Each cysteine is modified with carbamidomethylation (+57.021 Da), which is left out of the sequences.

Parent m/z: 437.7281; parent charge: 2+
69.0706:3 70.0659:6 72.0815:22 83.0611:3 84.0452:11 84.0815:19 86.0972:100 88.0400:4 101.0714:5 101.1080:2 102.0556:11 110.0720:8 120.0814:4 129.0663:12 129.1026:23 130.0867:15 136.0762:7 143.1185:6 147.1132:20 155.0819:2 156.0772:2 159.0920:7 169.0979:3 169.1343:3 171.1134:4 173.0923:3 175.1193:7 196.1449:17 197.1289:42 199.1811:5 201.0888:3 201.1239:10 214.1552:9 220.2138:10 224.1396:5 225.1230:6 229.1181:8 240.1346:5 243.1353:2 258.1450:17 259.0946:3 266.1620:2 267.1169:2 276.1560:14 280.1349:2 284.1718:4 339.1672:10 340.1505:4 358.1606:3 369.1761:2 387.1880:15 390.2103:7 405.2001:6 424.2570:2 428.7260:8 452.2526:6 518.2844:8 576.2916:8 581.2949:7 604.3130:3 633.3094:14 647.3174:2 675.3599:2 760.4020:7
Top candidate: QIDLEEK (confidence 99%)
Modified residues: none
Elemental formula: C37H63N9O15
Calculated mass: 873.4444 Da
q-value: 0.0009
Precursor neutral mass: 873.442 Da
Annotation: 84.0452 (imm E-H2O), 84.0815 (imm K-NH3), 86.0972 (imm L/I), 88.0400 (imm D), 101.0714 (a1), 101.1080 (imm K), 102.0556 (imm E), 129.1026 (y1-H2O), 130.0867 (y1-NH3), 147.1132 (y1), 201.1239 (int(ID-CO)), 214.1552 (a2), 224.1396 (b2-H2O), 225.1230 (b2-NH3), 229.1181 (int(ID)), 243.1353 (int(LE)), 258.1450 (y2-H2O), 259.0946 (int(EE)), 276.1560 (y2), 339.1672 (b3-H2O), 340.1505 (b3-NH3), 358.1606 (int(DLE)), 387.1880 (y3-H2O), 405.2001 (y3), 428.7260 (prec-H2O²⁺), 452.2526 (b4-H2O), 518.2844 (y4), 581.2949 (b5-H2O), 633.3094 (y5)

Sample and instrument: The sample is from Plasmodium falciparum 3D7. Sample conditions: material: parasite lysate (asexual erythrocytic stages); genotype: GFP-expressing control; treatment: GFP-Trap immunoprecipitation; time: asynchronous culture; medium: RPMI 1640-albumax with human erythrocytes; extract: GFP-Trap eluate, in-gel tryptic digest. The proteins had been digested by trypsin. Fragmentation was carried out by HCD, with Q Exactive HF as the instrument.